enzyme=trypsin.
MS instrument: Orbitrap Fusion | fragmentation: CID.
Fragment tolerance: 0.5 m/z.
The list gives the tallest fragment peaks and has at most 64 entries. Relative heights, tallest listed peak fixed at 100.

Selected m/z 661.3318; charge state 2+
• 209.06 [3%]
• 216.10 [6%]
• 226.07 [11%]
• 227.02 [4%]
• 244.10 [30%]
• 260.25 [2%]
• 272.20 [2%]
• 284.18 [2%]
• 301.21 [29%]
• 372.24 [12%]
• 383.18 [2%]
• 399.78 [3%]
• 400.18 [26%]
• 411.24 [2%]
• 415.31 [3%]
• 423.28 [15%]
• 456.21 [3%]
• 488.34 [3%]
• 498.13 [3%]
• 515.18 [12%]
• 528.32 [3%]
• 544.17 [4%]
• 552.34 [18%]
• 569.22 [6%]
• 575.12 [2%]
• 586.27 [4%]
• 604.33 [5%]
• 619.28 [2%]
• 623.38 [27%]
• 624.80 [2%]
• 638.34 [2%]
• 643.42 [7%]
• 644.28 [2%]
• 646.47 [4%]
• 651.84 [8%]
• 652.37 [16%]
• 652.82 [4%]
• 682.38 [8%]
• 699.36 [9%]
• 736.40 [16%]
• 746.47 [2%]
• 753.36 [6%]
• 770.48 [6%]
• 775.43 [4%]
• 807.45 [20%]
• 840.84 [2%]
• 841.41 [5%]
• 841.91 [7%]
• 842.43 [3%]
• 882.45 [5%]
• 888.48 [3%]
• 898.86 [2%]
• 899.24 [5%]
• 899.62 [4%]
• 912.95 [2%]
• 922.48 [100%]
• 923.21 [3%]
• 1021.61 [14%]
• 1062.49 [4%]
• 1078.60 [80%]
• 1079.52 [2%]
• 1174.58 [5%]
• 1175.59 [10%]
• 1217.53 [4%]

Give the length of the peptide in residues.
Peptide length = 12 residues.

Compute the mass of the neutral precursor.
Evaluating 2 × (m/z − 1.00728) gives 1320.649 Da.

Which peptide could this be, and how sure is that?
NEGVDALAEYLK
Estimated confidence: 99%

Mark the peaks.
a2 at 216.10; b2-H2O at 226.07; b2 at 244.10; y2 at 260.25; b3-NH3 at 284.18; b3 at 301.21; a4 at 372.24; b4-NH3 at 383.18; b4 at 400.18; y3 at 423.28; b5-NH3 at 498.13; b5 at 515.18; y4 at 552.34; b6-NH3 at 569.22; b6 at 586.27; y11^2 at 604.33; y5 at 623.38; precursor-H2O^2 at 652.37; b7-NH3 at 682.38; b7 at 699.36; y6 at 736.40; b8-NH3 at 753.36; b8 at 770.48; y7 at 807.45; b9-NH3 at 882.45; y8 at 922.48; y9 at 1021.61; b10 at 1062.49; y10 at 1078.60; y10 iso1 at 1079.52; b11 at 1175.59

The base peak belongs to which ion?
m/z 922.48: y8, the last 8 residues (DALAEYLK), charge 1+.

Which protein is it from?
Uncharacterized protein (AB1Y20_004064, A0AB34J6S8), residues 131 to 142.

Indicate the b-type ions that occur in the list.
b2, b3, b4, b5, b6, b7, b8, b10 and b11.